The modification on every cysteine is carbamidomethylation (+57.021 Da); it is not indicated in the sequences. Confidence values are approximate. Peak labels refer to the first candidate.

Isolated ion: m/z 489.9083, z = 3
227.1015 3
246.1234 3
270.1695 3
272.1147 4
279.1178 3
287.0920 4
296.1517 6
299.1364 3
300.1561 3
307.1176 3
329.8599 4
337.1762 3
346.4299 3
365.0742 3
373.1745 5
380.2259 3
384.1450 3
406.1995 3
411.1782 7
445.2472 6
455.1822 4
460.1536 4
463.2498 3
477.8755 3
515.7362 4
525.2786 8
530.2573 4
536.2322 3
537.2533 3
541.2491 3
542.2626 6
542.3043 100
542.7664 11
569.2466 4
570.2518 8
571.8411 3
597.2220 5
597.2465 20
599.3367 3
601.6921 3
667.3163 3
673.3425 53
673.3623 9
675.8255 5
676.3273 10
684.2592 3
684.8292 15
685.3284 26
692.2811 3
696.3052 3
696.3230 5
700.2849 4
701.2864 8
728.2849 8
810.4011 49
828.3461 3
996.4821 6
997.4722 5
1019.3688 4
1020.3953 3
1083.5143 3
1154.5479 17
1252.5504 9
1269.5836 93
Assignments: 445.25 is y4; 542.30 is y5 +P; 673.34 is y6 +M; 337.18 is y6^2; 810.40 is y7 +H; 996.48 is y8 +W; 1083.51 is y9 +S; 542.26 is y9^2; 1154.55 is y10 +A; 1269.58 is y11 +D; 684.83 is y12^2 +V; 525.28 is y5-NH3; 1252.55 is y11-NH3; 675.83 is y12-H2O^2; 373.17 is internal VDAS; 411.18 is internal SWH; 455.18 is internal WHM; 685.33 is y12^2 M+1
Peptide: VVDASWHMPAAQR
Posterior probability: 99%
Modifications: none
Elemental formula: C64H98N20O18S
Explained intensity: 66%
Protein: 3-mercaptopyruvate sulfurtransferase (CCNA_01492, A0A0H3C879)
Residues: 25-37
Measured neutral mass: 1466.703 Da
Order not shown by the fragments: A10-R13

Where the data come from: Organism(s): Caulobacter vibrioides NA1000. The sample: strain: NA1000; medium: PYE. The digest was prepared with trypsin. Instrument for these spectra: timsTOF Pro.